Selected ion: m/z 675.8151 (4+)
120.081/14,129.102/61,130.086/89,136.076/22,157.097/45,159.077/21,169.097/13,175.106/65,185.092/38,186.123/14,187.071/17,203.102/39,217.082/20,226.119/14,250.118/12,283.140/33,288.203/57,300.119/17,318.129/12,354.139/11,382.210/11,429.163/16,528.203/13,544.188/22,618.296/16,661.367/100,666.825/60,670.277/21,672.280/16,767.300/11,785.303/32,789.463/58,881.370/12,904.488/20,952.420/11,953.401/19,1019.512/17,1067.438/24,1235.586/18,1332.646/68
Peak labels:
288.203: y2
661.367: y5
789.463: y6
904.488: y7
1019.512: y8
1235.586: y10
618.296: y10²⁺
1332.646: y11
666.825: y11²⁺
203.102: b2
318.129: b3
185.092: b2-H2O
300.119: b3-H2O
175.106: a2
159.077: int AS
169.097: int PA
187.071: int DA
217.082: int TD
283.140: int PAN
354.139: int HTD
382.210: int PANV
429.163: int PSED
544.188: int PSEDD
672.280: int PSEDDK
120.081: imm(F)
Potential peptides: {"TTDAASSHTDPANVPSEDDKPFEIR": "90%"}
Modifications: none
Elemental formula: C113H174N32O45
Monoisotopic mass: 2699.2311 Da

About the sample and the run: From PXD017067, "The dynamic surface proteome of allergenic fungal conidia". The study profiles surface-exposed and secreted proteins of allergenic fungal conidia by trypsin shaving, comparing the Aspergillus fumigatus surface proteome across growth temperatures and germination stages, and extends the comparison to Alternaria alternata, Penicillium rubens and Cladosporium herbarum. Sample conditions: organism: Alternaria alternata; material: resting conidia. Digest: trypsin. The mass spectrometer used for acquisition was Q Exactive.